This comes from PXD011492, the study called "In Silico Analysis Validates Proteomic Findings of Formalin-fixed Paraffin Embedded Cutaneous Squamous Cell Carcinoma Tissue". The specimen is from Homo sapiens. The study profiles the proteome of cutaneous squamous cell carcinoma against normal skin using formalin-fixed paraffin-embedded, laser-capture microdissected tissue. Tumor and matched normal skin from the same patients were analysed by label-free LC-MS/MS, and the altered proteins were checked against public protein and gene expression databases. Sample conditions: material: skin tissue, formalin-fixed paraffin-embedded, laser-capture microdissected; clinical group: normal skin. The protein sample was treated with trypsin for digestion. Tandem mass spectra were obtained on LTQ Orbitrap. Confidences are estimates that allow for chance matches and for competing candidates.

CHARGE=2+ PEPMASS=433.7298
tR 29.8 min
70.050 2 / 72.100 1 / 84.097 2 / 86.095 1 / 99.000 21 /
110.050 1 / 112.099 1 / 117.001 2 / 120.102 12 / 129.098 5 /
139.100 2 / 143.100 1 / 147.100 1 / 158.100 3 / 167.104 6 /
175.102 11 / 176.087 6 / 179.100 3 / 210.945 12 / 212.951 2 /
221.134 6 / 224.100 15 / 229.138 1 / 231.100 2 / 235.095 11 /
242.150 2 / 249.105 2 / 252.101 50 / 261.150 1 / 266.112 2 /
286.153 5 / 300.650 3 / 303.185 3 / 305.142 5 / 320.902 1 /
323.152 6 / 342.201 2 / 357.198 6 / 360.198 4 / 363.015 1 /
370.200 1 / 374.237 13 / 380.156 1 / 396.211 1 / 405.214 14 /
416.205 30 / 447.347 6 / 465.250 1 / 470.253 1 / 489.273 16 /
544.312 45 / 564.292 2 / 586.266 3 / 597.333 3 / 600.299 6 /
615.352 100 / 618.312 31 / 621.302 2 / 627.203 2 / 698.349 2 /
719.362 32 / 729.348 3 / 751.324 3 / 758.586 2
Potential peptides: none found
Neutral mass: 865.445 Da